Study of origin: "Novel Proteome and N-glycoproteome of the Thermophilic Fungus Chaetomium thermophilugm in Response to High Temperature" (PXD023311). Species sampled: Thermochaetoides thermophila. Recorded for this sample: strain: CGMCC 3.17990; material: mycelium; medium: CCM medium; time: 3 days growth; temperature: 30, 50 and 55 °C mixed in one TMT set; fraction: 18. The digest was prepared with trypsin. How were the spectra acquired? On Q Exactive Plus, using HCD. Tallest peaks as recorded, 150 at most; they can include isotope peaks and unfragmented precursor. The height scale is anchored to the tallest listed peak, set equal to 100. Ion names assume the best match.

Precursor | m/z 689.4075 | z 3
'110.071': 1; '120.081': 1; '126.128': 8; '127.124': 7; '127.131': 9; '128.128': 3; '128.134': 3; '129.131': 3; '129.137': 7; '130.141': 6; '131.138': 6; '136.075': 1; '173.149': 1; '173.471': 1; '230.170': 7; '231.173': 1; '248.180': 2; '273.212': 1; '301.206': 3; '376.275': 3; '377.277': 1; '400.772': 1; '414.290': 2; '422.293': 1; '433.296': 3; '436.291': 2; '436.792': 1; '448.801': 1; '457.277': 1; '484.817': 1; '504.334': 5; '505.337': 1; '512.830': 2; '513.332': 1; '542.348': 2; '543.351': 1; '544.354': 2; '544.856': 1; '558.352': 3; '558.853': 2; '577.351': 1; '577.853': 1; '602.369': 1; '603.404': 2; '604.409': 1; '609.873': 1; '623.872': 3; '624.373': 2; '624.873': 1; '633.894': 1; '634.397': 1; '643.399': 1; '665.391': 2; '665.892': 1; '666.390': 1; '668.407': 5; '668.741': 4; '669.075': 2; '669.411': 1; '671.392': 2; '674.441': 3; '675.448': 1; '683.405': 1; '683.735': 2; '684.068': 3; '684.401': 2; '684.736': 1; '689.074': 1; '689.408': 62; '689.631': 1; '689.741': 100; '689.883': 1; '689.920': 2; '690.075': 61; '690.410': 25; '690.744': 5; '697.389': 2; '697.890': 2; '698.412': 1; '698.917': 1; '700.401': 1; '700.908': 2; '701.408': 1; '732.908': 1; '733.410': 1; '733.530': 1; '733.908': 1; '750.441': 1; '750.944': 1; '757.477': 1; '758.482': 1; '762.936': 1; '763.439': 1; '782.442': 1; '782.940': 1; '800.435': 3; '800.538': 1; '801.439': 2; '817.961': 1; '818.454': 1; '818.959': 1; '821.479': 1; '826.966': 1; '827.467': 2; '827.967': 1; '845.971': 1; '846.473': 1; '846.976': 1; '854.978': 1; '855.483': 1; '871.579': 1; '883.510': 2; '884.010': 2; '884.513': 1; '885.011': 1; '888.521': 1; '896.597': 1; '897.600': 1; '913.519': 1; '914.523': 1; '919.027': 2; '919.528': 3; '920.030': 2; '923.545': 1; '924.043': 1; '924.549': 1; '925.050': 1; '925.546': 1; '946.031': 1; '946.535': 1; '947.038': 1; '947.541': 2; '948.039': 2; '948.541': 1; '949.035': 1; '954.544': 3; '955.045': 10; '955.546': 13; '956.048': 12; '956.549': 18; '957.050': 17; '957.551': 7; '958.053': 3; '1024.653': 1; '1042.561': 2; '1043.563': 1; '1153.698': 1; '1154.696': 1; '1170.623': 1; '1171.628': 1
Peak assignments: 376.275 -> y1 +K[TMT6plex], 733.530 -> y2 +K[TMT6plex], 896.597 -> y3 +Y, 448.801 -> y3^2, 1024.653 -> y4 +Q, 512.830 -> y4^2, 1153.698 -> y5 +E, 577.351 -> y5^2, 633.894 -> y6^2 +I, 698.412 -> y7^2 +E, 762.936 -> y8^2 +E, 826.966 -> y9^2 +Q, 883.510 -> y10^2 +L, 301.206 -> b1 +[TMT6plex]-A, 414.290 -> b2 +L, 542.348 -> b3 +Q, 671.392 -> b4 +E, 800.435 -> b5 +E, 913.519 -> b6 +I, 1042.561 -> b7 +E, 1170.623 -> b8 +Q, 845.971 -> b10^2 +YK[TMT6plex], 817.961 -> y9-18^2, 818.454 -> y9-17^2, 273.212 -> a1, 643.399 -> a4, 683.405 -> prec-18^3, 683.735 -> prec-17^3, 689.408 -> prec^3, 136.075 -> immonium Y, 230.170 -> intact tag, 126.128 -> reporter, 127.124 -> reporter, 127.131 -> reporter, 128.128 -> reporter, 128.134 -> reporter, 129.131 -> reporter, 129.137 -> reporter, 130.141 -> reporter, 131.138 -> reporter, 231.173 -> intact tag iso1, 377.277 -> y1 iso1, 513.332 -> y4^2 iso1, 543.351 -> b3 iso1, 577.853 -> y5^2 iso1, 634.397 -> y6^2 iso1, 684.068 -> prec-17^3 iso1, 684.401 -> prec-17^3 iso2, 684.736 -> prec-17^3 iso3, 689.741 -> prec^3 iso1, 690.075 -> prec^3 iso2, 690.410 -> prec^3 iso3, 698.917 -> y7^2 iso1, 763.439 -> y8^2 iso1, 801.439 -> b5 iso1, 818.959 -> y9-17^2 iso1, 827.467 -> y9^2 iso1, 827.967 -> y9^2 iso2, 846.473 -> b10^2 iso1, 846.976 -> b10^2 iso2, 884.010 -> y10^2 iso1, 884.513 -> y10^2 iso2, 885.011 -> y10^2 iso3, 897.600 -> y3 iso1, 914.523 -> b6 iso1, 1043.563 -> b7 iso1, 1154.696 -> y5 iso1, 1171.628 -> b8 iso1
Possible identities:
1. [TMT6plex]-ALQEEIEQYK[TMT6plex]K[TMT6plex]	99%
PTMs: a TMT 6/10/11-plex tag on the N-terminus, a TMT 6/10/11-plex tag on K10 and a TMT 6/10/11-plex tag on K11; Molecular formula: C85[13C]12H159N18[15N]3O27; Calculated mass: 2065.2028 Da; Cleavages seen: 10 of 10; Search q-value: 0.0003; Protein match: Putative ATP-binding cassette (ABC) transporter protein (CTHT_0046530, G0S9N5); Protein positions: 496-506; Species: Chaetomium thermophilum